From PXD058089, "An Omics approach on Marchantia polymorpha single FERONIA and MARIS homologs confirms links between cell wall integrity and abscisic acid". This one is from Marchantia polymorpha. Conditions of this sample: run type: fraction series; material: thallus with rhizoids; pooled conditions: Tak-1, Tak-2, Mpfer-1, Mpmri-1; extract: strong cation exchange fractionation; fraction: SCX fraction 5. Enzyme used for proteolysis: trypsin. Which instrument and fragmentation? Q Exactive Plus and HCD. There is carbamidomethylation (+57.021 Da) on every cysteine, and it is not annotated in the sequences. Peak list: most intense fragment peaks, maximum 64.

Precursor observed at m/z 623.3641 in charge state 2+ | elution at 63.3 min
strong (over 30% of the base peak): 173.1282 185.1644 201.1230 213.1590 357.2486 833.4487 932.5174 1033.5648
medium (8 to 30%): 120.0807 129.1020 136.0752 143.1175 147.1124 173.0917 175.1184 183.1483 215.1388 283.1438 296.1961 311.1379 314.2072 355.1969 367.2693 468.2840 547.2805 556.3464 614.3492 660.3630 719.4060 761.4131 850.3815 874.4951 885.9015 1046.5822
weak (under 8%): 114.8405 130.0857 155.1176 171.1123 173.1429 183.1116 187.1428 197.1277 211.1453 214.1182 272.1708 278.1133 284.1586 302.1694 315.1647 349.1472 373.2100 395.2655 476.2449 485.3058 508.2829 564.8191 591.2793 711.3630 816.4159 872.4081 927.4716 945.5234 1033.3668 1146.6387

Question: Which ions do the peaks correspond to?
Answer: [(147.1124, "y1+"), (357.2486, "y3+"), (485.3058, "y4+"), (556.3464, "y5+"), (719.4060, "y6+"), (833.4487, "y7+"), (932.5174, "y8+"), (1033.5648, "y9+"), (1146.6387, "y10+"), (213.1590, "b2+"), (314.2072, "b3+"), (761.4131, "b7+"), (129.1020, "y1-H2O+"), (130.0857, "y1-NH3+"), (468.2840, "y4-NH3+"), (816.4159, "y7-NH3+"), (508.2829, "y9-H2O++"), (564.8191, "y10-H2O++"), (296.1961, "b3-H2O+"), (395.2655, "b4-H2O+"), (185.1644, "a2+"), (183.1483, "int. PI-CO"), (187.1428, "int. LT-CO"), (197.1277, "int. LT-H2O"), (211.1453, "int. PI"), (214.1182, "int. VN"), (215.1388, "int. LT"), (278.1133, "int. NY"), (315.1647, "int. TVN"), (349.1472, "int. NYA"), (136.0752, "imm. Y")]

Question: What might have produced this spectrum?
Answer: VLTVNYAQPIK
Certainty: 0.99
Apparently also in the isolation window: SITAITLATNGGK (2+), giving b2+ 201.1230, b3+ 302.1694, b4+ 373.2100, y5+ 476.2449, y6+ 547.2805, y7+ 660.3630, y9+ 874.4951, y11+ 1046.5822